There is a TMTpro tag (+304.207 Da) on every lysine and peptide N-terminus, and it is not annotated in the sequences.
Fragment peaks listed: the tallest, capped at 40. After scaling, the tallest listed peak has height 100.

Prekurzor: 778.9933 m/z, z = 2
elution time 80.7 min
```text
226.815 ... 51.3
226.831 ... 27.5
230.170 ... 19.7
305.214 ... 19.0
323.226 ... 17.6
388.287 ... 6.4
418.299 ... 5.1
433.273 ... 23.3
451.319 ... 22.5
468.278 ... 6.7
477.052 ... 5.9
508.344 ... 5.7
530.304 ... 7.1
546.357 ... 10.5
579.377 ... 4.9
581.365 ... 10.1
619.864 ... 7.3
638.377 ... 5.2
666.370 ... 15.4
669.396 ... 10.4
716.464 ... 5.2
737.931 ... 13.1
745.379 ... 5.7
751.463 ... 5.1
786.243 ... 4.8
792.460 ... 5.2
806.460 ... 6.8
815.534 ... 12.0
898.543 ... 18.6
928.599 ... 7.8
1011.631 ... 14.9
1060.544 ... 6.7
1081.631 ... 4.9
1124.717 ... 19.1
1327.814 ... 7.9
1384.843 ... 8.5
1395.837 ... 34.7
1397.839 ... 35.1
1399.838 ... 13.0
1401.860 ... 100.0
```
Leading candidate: QLLGVLVVQQR, 0.99
Mods: only the fixed ones | Elemental formula: C64[13C]7H126N18[15N]2O18 | Calculated monoisotopic mass: 1555.9735 Da | Precursor error: -0.9 ppm | Explained intensity: 21% | Backbone bonds with an ion: 6 of 10 | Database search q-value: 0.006 | Measured neutral mass: 1555.972 Da | Residues the ladder does not order: L6-V7, V8-R11
Assignments: 305.214 is cleaved tag, 433.273 is b1, 530.304 is y4, 546.357 is b2, 716.464 is b4, 815.534 is b5, 898.543 is y8, 1011.631 is y9, 1124.717 is y10

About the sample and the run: Protein cleavage by trypsin. Instrument: Orbitrap Fusion Lumos.